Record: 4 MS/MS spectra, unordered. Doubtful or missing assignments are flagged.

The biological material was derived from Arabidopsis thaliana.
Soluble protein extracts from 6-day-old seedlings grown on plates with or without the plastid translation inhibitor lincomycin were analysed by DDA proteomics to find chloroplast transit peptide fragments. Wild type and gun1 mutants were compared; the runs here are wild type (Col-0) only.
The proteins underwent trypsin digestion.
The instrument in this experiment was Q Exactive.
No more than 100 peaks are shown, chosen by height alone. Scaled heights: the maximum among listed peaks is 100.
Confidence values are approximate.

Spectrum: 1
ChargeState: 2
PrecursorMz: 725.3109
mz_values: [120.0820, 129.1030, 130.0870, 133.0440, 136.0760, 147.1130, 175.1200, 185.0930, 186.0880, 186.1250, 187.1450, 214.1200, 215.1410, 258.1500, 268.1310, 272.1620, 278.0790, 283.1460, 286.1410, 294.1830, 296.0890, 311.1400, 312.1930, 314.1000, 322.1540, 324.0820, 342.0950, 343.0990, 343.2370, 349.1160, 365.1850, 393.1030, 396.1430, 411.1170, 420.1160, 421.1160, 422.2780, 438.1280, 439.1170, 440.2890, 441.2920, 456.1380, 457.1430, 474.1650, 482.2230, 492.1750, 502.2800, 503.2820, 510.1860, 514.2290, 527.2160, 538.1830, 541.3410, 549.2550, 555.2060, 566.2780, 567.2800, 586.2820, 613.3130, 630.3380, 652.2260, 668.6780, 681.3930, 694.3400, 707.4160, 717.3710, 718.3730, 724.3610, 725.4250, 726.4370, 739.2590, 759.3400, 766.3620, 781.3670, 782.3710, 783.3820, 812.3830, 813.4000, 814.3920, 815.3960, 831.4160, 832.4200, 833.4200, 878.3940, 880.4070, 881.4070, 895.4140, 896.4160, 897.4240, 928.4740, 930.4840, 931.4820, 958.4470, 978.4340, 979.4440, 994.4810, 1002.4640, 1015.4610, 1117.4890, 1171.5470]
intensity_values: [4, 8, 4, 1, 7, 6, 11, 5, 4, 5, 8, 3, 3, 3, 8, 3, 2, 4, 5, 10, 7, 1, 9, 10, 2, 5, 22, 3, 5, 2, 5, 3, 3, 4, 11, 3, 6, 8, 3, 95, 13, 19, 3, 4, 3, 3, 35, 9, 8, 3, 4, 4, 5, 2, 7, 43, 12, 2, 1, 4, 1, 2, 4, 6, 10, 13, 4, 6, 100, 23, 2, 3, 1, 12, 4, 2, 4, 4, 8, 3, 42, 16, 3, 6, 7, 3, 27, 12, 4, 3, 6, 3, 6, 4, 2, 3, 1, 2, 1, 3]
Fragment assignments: 175.1200 y1+, 322.1540 y2+, 566.2780 y4+, 694.3400 y5+, 781.3670 y6+, 895.4140 y7+, 994.4810 y8+, 342.0950 b3+, 456.1380 b4+, 555.2060 b5+, 502.2800 y4-CH4SO+, 549.2550 y4-NH3+, 630.3380 y5-CH4SO+, 717.3710 y6-CH4SO+, 831.4160 y7-CH4SO+, 878.3940 y7-NH3+, 930.4840 y8-CH4SO+, 324.0820 b3-H2O+, 438.1280 b4-H2O+, 538.1830 b5-NH3+, 652.2260 b6-NH3+, 739.2590 b7-NH3+, 314.1000 a3+, 527.2160 a5+, 120.0820 immonium F, 343.0990 b3+ isotope, 457.1430 b4+ isotope, 503.2820 y4-CH4SO+ isotope, 567.2800 y4+ isotope, 718.3730 y6-CH4SO+ isotope, 782.3710 y6+ isotope, 832.4200 y7-CH4SO+ isotope, 833.4200 y7-CH4SO+ 2nd isotope, 896.4160 y7+ isotope, 897.4240 y7+ 2nd isotope, 931.4820 y8-CH4SO+ isotope
Candidate: D[Dehydrated]DENVNSQPFM[Oxidation]R
Probability correct: 0.30
Alternative assignments: DD[Dehydrated]ENVNSQPFM[Oxidation]R, 0.30; DDE[Dehydrated]NVNSQPFM[Oxidation]R, 0.25
Too few site-determining ions to place the modification firmly.

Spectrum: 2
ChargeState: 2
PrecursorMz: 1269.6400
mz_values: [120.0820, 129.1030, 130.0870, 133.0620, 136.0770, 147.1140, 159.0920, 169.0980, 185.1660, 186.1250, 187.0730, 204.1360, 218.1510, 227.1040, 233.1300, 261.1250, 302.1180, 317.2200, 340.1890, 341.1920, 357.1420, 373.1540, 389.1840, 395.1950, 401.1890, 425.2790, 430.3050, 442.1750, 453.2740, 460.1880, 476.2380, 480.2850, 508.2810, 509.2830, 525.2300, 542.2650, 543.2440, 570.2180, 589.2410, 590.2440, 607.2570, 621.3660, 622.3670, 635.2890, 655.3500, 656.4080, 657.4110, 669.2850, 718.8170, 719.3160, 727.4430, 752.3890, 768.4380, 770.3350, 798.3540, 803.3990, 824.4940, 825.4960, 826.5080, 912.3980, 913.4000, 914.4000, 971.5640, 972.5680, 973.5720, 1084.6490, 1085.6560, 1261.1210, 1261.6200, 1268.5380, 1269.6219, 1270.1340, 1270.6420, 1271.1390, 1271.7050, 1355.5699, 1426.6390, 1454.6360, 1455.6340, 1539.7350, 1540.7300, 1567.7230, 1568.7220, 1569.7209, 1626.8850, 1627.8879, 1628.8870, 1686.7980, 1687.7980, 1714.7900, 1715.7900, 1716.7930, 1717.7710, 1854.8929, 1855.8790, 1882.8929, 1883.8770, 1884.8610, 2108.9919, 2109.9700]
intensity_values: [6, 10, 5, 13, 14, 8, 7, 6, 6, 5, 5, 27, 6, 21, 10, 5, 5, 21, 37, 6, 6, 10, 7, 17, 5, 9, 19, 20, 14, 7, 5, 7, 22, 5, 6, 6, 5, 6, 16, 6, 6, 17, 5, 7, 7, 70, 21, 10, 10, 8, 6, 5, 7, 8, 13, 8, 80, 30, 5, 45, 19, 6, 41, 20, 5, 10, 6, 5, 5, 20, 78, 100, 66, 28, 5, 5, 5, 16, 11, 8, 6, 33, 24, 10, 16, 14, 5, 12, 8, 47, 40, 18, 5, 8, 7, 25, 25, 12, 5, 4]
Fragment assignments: 147.1140 y1+, 204.1360 y2+, 317.2200 y3+, 430.3050 y4+, 656.4080 y6+, 727.4430 y7+, 824.4940 y8+, 971.5640 y9+, 1084.6490 y10+, 1626.8850 y16+, 401.1890 b4+, 635.2890 b6+, 798.3540 b7+, 912.3980 b8+, 1355.5699 b13+, 1454.6360 b14+, 1567.7230 b15+, 1714.7900 b16+, 1882.8929 b18+, 2108.9919 b20+, 129.1030 y1-H2O+, 130.0870 y1-NH3+, 186.1250 y2-H2O+, 1426.6390 a14+, 1539.7350 a15+, 1686.7980 a16+, 1854.8929 a18+, 1261.1210 precursor-NH3++, 169.0980 PA internal, 227.1040 PE internal, 340.1890 PEL internal, 357.1420 PGSD internal, 395.1950 PAPE internal, 453.2740 PELI internal, 508.2810 PAPEL internal, 543.2440 PGSDSV internal, 621.3660 PAPELI internal, 120.0820 immonium F, 136.0770 immonium Y, 341.1920 PEL internal isotope, 509.2830 PAPEL internal isotope, 622.3670 PAPELI internal isotope, 657.4110 y6+ isotope, 825.4960 y8+ isotope, 913.4000 b8+ isotope, 914.4000 b8+ 2nd isotope, 972.5680 y9+ isotope, 973.5720 y9+ 2nd isotope, 1085.6560 y10+ isotope, 1261.6200 precursor-NH3++ isotope, 1455.6340 b14+ isotope, 1540.7300 a15+ isotope, 1568.7220 b15+ isotope, 1569.7209 b15+ 2nd isotope, 1627.8879 y16+ isotope, 1628.8870 y16+ 2nd isotope, 1687.7980 a16+ isotope, 1715.7900 b16+ isotope, 1716.7930 b16+ 2nd isotope
Candidate: M[Oxidation]S[Dehydrated]IASFYNPGSDSVIFPAPELIGK
Probability correct: 0.75
Alternative assignments: M[Oxidation]SIAS[Dehydrated]FYNPGSDSVIFPAPELIGK, 0.10; another sequence or form, 0.15
Too few site-determining ions to place the modification firmly.

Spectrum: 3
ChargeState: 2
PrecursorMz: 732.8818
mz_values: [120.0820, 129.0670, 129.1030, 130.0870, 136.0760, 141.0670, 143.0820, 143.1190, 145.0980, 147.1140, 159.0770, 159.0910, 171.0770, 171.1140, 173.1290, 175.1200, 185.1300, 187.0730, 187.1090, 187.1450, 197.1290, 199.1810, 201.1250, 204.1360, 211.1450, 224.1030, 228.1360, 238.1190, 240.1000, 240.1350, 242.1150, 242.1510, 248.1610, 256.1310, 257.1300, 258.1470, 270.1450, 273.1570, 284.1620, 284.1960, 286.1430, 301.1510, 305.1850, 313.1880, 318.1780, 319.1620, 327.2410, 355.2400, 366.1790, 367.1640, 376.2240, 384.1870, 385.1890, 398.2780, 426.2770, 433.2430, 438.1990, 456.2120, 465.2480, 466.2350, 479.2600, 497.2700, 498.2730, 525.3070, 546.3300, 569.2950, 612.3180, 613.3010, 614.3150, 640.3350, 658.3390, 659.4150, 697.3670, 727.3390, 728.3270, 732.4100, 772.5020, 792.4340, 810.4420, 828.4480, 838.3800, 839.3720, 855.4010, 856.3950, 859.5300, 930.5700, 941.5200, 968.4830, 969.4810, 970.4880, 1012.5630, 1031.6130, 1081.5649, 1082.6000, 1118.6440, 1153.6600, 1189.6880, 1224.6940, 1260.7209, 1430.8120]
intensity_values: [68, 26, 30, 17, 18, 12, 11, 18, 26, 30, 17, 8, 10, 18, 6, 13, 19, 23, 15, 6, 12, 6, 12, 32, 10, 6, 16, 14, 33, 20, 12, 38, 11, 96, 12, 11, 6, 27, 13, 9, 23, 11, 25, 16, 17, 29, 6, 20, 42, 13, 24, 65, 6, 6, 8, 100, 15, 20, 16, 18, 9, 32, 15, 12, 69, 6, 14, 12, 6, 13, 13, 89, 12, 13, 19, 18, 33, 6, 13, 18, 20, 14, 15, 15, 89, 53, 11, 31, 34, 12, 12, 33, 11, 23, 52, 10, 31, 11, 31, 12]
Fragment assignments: 147.1140 y1+, 204.1360 y2+, 318.1780 y3+, 465.2480 y4+, 612.3180 y5+, 727.3390 y6+, 855.4010 y7+, 968.4830 y8+, 1081.5649 y9+, 256.1310 b2+, 384.1870 b3+, 497.2700 b4+, 129.1030 y1-H2O+, 130.0870 y1-NH3+, 187.1090 y2-NH3+, 301.1510 y3-NH3+, 838.3800 y7-NH3+, 238.1190 b2-H2O+, 366.1790 b3-H2O+, 367.1640 b3-NH3+, 479.2600 b4-H2O+, 228.1360 a2+, 120.0820 immonium F, 385.1890 b3+ isotope, 498.2730 b4+ isotope, 969.4810 y8+ isotope, 970.4880 y8+ 2nd isotope
Candidate: [Formyl]-VQQLLQDFFNGK
Probability correct: 0.85
Alternative assignments: another sequence or form, 0.15
PTMs: formylation on the N-terminus
Error: +5.6 ppm
Bond coverage: 10 of 11
Stretches of unproven order: V1-Q2

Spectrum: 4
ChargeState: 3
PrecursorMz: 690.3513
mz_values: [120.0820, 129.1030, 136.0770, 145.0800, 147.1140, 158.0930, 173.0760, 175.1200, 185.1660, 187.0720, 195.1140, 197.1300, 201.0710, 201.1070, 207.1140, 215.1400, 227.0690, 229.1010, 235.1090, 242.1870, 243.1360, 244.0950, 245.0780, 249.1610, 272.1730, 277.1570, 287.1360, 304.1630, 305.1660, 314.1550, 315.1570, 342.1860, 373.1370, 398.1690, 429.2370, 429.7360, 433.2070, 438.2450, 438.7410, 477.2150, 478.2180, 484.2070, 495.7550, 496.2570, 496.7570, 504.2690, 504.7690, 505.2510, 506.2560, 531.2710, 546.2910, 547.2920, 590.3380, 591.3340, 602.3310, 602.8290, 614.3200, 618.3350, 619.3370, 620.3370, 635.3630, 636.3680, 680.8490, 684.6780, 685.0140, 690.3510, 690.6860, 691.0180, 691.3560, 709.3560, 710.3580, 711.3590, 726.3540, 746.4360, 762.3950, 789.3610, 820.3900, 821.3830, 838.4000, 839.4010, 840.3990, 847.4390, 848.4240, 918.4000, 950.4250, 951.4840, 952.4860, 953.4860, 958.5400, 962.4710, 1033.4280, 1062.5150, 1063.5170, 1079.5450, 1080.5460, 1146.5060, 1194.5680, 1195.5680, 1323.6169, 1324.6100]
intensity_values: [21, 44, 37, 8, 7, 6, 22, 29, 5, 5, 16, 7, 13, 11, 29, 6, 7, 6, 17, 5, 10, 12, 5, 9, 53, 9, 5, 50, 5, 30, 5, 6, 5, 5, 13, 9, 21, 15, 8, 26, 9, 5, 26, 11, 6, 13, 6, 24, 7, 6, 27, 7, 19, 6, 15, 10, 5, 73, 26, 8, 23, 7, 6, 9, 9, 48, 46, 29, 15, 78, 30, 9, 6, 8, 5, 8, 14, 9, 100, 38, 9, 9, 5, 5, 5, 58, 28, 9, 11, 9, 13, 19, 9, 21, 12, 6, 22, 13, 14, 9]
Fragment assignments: none made
Candidate: unassigned